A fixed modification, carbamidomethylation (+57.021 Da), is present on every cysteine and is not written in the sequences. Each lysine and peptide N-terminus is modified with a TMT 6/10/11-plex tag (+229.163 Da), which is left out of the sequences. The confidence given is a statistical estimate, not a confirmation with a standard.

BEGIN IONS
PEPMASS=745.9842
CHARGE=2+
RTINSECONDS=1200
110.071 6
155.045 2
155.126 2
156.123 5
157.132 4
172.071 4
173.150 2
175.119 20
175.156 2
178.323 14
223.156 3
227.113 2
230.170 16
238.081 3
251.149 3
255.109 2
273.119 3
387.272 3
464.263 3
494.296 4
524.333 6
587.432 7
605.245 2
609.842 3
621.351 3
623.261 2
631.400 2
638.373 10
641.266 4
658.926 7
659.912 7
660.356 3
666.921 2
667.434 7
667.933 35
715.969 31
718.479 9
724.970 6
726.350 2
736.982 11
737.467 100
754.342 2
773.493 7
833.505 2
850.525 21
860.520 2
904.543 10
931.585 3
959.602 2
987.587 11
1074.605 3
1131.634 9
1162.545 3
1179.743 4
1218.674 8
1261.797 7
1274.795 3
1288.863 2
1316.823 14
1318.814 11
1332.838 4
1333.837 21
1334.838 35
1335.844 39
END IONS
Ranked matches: {"KGESVKR": "98%"}
PTMs: only the fixed ones
Molecular formula: C57[13C]12H122N15[15N]3O17
Calculated monoisotopic mass: 1489.9549 Da
Bond coverage: 5 of 6
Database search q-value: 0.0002
Protein match: Poly(rC)-binding protein 1 (PCBP1, Q15365)
Position in protein: 32-38
Organism: Homo sapiens
Order not fixed by the main ion series: G2-E3
Peak labels: 175.119 = y(1), 230.170 = intact tag, 587.432 = b(1), 658.926 = b(6)^2, 718.479 = y(4), 736.982 = prec-18^2, 737.467 = prec-17^2, 773.493 = b(3), 860.520 = b(4), 904.543 = y(6), 959.602 = b(5)

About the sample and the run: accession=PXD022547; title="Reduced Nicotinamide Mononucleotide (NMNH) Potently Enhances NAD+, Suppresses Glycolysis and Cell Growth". The sample originates from Homo sapiens. Sample conditions: material: cultured cells. Digestion enzyme: trypsin. Data were collected with HCD fragmentation on Orbitrap Fusion Lumos.